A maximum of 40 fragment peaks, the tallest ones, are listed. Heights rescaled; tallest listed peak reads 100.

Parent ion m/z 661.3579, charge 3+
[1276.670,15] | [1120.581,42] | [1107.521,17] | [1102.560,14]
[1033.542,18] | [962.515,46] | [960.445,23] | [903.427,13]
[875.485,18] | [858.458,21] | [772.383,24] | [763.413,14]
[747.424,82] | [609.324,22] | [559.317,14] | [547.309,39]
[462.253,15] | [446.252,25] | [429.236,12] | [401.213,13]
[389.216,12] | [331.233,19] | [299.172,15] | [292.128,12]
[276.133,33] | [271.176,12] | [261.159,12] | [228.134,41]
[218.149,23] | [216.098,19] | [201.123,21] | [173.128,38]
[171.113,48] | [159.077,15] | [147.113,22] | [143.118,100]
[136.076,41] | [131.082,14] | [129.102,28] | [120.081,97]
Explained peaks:
120.081	Imm-F
129.102	y1-H2O
131.082	internal SA-CO
143.118	a2
147.113	y1
159.077	internal SA
171.113	b2
201.123	y2-NH3
216.098	internal SQ
218.149	y2
228.134	b3
261.159	internal FL
271.176	a4
276.133	internal GAF
299.172	b4
331.233	y3
389.216	internal GAFL
429.236	y4-NH3
547.309	y5
559.317	b6
747.424	y7
763.413	b8
858.458	y8-NH3
875.485	y8
962.515	y9
1033.542	y10
1102.560	y11-H2O
1120.581	y11
1276.670	y13
Best candidate: AVGAFLFGVSASQSLTDIAK
Assignment confidence: 99%
Chemical formula: C90H144N22O28; Precursor mass error: -0.1 ppm; Matched intensity: 78%; Protein: Phospholipid phosphatase 1 (Plpp1, Q61469); Location: 101-120; Species: Mus musculus; Residues whose order the peaks leave open: A1-V2, F5-L6, S14-L15, T16-D17
Likely co-fragmented peptide: SIYQSSPLFGMYFSVEK/3 at m/z 661.66, with y4 462.253, y5 609.324, y6 772.383, y7 903.427, y8 960.445, y9 1107.521

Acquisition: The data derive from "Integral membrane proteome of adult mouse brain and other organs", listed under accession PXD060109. Sample species: Mus musculus. The sample: genotype: wild type; material: spleen; extract: integral membrane fraction (carbonate-extracted); time: adult. For digestion, trypsin was used.